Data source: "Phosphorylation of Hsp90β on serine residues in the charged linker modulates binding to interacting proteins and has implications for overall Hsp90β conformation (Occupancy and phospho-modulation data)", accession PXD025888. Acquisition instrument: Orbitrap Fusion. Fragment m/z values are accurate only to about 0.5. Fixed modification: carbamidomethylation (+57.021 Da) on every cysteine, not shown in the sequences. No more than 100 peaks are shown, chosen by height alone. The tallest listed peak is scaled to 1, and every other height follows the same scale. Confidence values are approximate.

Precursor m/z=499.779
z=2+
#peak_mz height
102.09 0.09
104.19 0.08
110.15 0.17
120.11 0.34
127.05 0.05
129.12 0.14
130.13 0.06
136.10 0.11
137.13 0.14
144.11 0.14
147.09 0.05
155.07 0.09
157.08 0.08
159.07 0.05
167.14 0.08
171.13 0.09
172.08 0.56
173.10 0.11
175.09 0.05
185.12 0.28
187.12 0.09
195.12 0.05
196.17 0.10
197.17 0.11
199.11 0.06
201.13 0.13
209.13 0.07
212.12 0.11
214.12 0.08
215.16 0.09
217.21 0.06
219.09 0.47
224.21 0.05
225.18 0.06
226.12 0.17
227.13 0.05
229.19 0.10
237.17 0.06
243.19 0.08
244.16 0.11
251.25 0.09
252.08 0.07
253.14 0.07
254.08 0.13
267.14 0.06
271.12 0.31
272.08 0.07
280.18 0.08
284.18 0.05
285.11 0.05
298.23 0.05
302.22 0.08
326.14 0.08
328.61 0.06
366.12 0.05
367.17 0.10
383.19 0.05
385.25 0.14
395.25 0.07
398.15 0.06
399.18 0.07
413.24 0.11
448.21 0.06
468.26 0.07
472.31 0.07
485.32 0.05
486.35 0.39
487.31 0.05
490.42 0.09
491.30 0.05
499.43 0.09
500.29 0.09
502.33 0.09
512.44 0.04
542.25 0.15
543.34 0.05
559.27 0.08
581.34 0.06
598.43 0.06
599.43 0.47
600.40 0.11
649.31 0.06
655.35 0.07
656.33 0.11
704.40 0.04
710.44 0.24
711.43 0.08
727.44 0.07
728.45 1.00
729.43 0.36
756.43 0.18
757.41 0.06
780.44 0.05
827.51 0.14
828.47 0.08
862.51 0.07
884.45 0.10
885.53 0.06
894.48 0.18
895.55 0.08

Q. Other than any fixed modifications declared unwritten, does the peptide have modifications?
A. Yes, the peptide bears a heavy SILAC label on R9.

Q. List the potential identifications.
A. NGVELTSLR(+10) [99%]

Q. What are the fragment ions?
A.
728.45	y6
172.08	b2
599.43	y5
486.35	y4
729.43	y6 isotope
271.12	b3
185.12	y1
710.44	y6-H2O
144.11	a2
827.51	y7
385.25	y3
254.08	b3-NH3
600.40	y5 isotope
884.45	y8
155.07	b2-NH3
243.19	a3
828.47	y7 isotope
280.18	y2-H2O
167.14	y1-H2O
468.26	y4-H2O
581.34	y5-H2O
885.53	y8 isotope
487.31	y4 isotope
298.23	y2
485.32	a5
383.19	b4-NH3